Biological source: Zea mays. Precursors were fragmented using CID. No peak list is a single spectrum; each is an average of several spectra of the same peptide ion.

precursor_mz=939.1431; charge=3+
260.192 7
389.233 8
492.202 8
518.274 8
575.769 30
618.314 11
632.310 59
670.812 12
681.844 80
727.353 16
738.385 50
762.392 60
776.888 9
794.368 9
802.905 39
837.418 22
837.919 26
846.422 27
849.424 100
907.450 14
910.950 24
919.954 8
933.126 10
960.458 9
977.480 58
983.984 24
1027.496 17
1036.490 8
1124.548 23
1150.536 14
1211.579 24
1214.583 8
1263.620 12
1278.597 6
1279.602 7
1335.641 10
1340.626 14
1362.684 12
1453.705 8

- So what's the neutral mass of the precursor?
  2814.407 Da. Working: subtract the proton mass 1.00728 from the m/z, then multiply by 3.

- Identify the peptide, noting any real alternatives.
  DLSNHVQIENIVIESFQSPFEEIK (99%)

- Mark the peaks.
  y(2)+ = 260.192, y(3)+ = 389.233, internal ESFQ = 492.202, y(4)+ = 518.274, b(10)++ = 575.769, b(11)++ = 632.310, y(11)++ = 670.812, b(12)++ = 681.844, y(12)++ = 727.353, b(13)++ = 738.385, y(6)+ = 762.392, y(13)++ = 776.888, b(7)+ = 794.368, b(14)++ = 802.905, b(15)-H2O++ = 837.418, b(15)-H2O++ iso1 = 837.919, b(15)++ = 846.422, y(7)+ = 849.424, b(8)+ = 907.450, b(16)-H2O++ = 910.950, b(16)++ = 919.954, precursor-H2O+++ = 933.126, y(8)-NH3+ = 960.458, y(8)+ = 977.480, b(17)++ = 983.984, b(18)++ = 1027.496, b(9)+ = 1036.490, y(9)+ = 1124.548, b(10)+ = 1150.536, y(10)+ = 1211.579, b(11)+ = 1263.620, b(22)++ = 1278.597, y(11)+ = 1340.626, b(12)+ = 1362.684, y(12)+ = 1453.705

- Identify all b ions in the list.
  b7, b8, b9, b10, b11, b12, b13, b14, b15, b16, b17, b18 and b22.